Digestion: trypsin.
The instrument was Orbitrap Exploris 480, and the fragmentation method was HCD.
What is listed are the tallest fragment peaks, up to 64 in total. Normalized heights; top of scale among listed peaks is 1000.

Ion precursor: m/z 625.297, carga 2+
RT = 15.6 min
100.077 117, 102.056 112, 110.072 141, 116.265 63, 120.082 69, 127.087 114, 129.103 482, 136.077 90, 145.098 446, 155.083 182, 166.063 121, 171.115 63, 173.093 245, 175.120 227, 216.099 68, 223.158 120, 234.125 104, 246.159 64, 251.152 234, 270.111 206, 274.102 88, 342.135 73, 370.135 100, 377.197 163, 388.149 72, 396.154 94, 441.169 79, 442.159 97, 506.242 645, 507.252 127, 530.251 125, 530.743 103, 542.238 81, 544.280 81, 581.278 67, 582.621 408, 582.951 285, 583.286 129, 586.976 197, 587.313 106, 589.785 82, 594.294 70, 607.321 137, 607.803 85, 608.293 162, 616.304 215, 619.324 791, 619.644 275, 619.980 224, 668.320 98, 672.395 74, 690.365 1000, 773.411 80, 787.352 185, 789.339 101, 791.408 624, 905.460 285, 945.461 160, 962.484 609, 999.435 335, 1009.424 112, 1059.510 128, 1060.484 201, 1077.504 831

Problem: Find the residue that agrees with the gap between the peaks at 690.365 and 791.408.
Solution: The separation is 101.043, consistent with threonine (T) at residue mass 101.048.

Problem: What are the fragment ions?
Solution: {"y1 +R": 175.120, "y2 +A": 246.159, "y3 +M": 377.197, "y4 +E": 506.242, "y5 +I": 619.324, "y6 +A": 690.365, "y7 +T": 791.408, "y8 +N": 905.460, "y9 +G": 962.484, "y10 +D": 1077.504, "y11²⁺ +T": 589.785, "b2 +AT": 173.093, "y7-H2O": 773.411, "y9-NH3": 945.461, "y10-H2O": 1059.510, "y10-NH3": 1060.484, "y10-H2O²⁺": 530.251, "y10-NH3²⁺": 530.743, "y11-NH3²⁺": 581.278, "b2-H2O": 155.083, "b3-H2O": 270.111, "b5-H2O": 441.169, "b5-NH3": 442.159, "a2": 145.098, "p-H2O²⁺": 616.304, "int. NT": 216.099, "int. TDGN": 388.149, "immonium E": 102.056}

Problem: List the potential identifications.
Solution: ATDGNTAIEMAR (confidence 99%)

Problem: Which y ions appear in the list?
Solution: y1, y2, y3, y4, y5, y6, y7, y8, y9, y10 and y11.

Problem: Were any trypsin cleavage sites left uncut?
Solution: Count: 0.

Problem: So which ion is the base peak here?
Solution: Peak at m/z 690.365, assigned y6: the last 6 residues (AIEMAR), charge 1+.